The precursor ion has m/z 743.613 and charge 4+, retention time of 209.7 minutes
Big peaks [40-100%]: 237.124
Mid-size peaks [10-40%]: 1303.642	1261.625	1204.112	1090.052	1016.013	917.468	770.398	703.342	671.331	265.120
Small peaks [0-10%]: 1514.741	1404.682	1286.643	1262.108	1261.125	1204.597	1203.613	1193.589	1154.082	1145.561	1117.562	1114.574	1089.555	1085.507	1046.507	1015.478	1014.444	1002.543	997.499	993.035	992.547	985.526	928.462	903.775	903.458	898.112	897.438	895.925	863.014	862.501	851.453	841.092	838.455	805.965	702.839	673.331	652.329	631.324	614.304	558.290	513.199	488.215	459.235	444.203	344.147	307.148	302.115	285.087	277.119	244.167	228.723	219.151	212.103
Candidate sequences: {"TYWDVEFPRPYLPNFEFVGGLHC[Carbamidomethyl]K": 0.99}
Mods: carbamidomethylation on C23 | Calculated mass: 2970.4163 Da | Share of listed intensity explained: 66% | Bonds covered: 15 of 23 | From protein: UDP-glucuronosyltransferase 2A3 (Ugt2a3, Q8BWQ1) | Species: Mus musculus
What each peak is:
| m/z | ion |
|---|---|
| 237.124 | a2 |
| 671.331 | y6 |
| 917.468 | y8 |
| 770.398 | y7 |
| 1090.052 | y18^2 iso1 |
| 1016.013 | y17^2 |
| 1261.625 | y21^2 iso1 |
| 265.120 | b2 |
| 1204.112 | y20^2 iso1 |
| 302.115 | int WD |
| 212.103 | int PN |
| 1089.555 | y18^2 |
| 1154.082 | y19^2 |
| 1404.682 | y12 |
| 444.203 | y3 |
| 488.215 | int PNFE |
| 1046.507 | y9 |
| 1261.125 | y21^2 |
| 307.148 | y2 |
| 1203.613 | y20^2 |
| 1193.589 | y10 |
| 702.839 | y12^2 |
| 344.147 | int DVE |
| 459.235 | y8^2 |
| 277.119 | int EF |
| 614.304 | y5 |
| 841.092 | y21^3 |
| 1145.561 | y19-NH3^2 |

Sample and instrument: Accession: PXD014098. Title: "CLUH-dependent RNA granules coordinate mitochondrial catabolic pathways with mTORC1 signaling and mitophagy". The sample comes from Mus musculus. The study asks how the mRNA-binding protein CLUH organises mitochondrial metabolism in liver cells in response to nutrients. Label-free proteomics compared primary hepatocytes from liver-specific Cluh knockout mice and wild-type littermates, under basal glucose-rich medium and after 2 h of HBSS starvation. Protease for the digest: trypsin. Fragmentation was carried out by HCD, with Q Exactive as the instrument.